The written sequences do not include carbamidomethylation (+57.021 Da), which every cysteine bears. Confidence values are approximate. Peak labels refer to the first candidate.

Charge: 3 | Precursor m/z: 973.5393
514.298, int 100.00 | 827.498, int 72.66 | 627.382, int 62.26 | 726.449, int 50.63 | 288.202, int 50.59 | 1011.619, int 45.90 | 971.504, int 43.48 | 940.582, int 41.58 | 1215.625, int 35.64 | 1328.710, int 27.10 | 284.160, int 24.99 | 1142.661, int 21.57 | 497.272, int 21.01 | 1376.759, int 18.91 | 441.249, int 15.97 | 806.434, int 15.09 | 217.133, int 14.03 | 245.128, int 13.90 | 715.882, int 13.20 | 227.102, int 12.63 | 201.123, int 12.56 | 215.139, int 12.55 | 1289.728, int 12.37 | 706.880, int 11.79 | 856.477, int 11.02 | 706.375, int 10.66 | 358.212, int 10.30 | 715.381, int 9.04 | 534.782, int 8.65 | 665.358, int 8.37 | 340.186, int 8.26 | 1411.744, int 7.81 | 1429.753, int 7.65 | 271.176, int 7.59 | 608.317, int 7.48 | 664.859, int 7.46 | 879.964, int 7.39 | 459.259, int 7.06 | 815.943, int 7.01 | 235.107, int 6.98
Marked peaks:
288.202 → y2
514.298 → y4
627.382 → y5
726.449 → y6
827.498 → y7
940.582 → y8
1011.619 → y9
1142.661 → y10
1289.728 → y11
1376.759 → y12
856.477 → b8
971.504 → b9
534.782 → b10++
1215.625 → b11
608.317 → b11++
1328.710 → b12
664.859 → b12++
1429.753 → b13
715.381 → b13++
271.176 → y2-NH3
497.272 → y4-NH3
1411.744 → b13-H2O
706.375 → b13-H2O++
806.434 → b15-H2O++
879.964 → b16-H2O++
201.123 → IS internal
215.139 → IT internal
217.133 → PF-CO internal
227.102 → PE internal
235.107 → SF internal
245.128 → PF internal
340.186 → IPE internal
358.212 → PFI internal
459.259 → PFIT internal
665.358 → b12++ iso1
706.880 → b13-H2O++ iso1
715.882 → b13++ iso1
Proposed sequence: KLGISEDIDPFITLSFMALTVIPEIR
Reliability: 0.99
Modifications: none; Calculated mass: 2917.5875 Da; Mass error: +2.9 ppm; Cleavages seen: 16 of 25; Residues whose order the peaks leave open: K1-I8, P23-E24, I25-R26

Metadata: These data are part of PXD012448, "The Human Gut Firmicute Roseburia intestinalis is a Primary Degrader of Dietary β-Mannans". The origin of the sample is Roseburia intestinalis L1-82. Experimental condition: strain: L1-82; genome: PRJNA30005; medium: YCFA with 0.5% glucose; time: mid-exponential phase. Digestion: trypsin. Fragmentation by HCD; spectra measured on Q Exactive.